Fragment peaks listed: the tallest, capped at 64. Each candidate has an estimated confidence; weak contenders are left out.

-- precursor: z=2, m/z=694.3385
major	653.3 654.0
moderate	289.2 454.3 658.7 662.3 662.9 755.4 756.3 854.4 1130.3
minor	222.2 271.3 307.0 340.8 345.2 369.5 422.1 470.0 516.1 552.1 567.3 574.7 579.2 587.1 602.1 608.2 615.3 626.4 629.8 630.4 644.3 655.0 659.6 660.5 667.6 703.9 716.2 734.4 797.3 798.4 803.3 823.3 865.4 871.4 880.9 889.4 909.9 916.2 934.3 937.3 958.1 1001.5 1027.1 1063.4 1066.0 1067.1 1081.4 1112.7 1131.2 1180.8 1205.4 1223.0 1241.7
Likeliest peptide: EKEM[Oxidation]VTSLFC[Carbamidomethyl]K - 99%
Modifications: oxidation on M4 and carbamidomethylation on C10
Chemical formula: C59H98N14O20S2
Calculated mass: 1386.6523 Da
Precursor error: +7.3 ppm
Intensity explained: 46%
Backbone bonds with an ion: 9 of 10
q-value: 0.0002
Residues the ladder does not order: C10-K11
Fragment annotation:
* 307.0 = y2
* 454.3 = y3
* 567.3 = y4
* 654.0 = y5
* 755.4 = y6
* 854.4 = y7
* 1001.5 = y8
* 1130.3 = y9
* 629.8 = y10 2+
* 734.4 = b6
* 934.3 = b8
* 1081.4 = b9
* 289.2 = y2-H2O
* 516.1 = b4-H2O
* 615.3 = b5-H2O
* 716.2 = b6-H2O
* 803.3 = b7-H2O
* 916.2 = b8-H2O
* 1063.4 = b9-H2O
* 655.0 = y5 13C
* 756.3 = y6 13C
* 1131.2 = y9 13C

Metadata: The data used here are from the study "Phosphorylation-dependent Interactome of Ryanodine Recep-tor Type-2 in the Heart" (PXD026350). The sample comes from Mus musculus. The sample: material: heart ventricle lysate. Digested with trypsin. The mass spectrometer used was LTQ Orbitrap Discovery, with CID as the fragmentation method. Fragments were measured at unit resolution, so match them within 0.5 m/z.